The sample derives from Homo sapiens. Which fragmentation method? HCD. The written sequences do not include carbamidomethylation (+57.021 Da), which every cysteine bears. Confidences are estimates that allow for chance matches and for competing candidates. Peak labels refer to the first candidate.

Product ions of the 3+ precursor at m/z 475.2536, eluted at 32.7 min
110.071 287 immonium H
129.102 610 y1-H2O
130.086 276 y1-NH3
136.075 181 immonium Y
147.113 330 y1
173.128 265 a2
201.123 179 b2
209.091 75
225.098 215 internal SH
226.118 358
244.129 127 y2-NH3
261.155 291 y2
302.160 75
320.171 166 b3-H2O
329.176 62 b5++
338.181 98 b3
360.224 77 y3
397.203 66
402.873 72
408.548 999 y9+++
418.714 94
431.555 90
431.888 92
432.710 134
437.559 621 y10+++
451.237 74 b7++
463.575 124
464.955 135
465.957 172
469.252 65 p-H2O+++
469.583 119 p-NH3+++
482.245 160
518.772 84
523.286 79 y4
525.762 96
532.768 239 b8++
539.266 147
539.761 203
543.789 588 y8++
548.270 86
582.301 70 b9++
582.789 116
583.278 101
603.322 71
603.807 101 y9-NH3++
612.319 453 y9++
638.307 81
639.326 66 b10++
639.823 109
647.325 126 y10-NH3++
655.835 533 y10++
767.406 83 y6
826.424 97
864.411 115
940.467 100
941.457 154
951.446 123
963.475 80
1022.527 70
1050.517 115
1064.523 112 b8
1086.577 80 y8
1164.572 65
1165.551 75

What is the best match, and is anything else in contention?
LSHYRPFYVNK, confident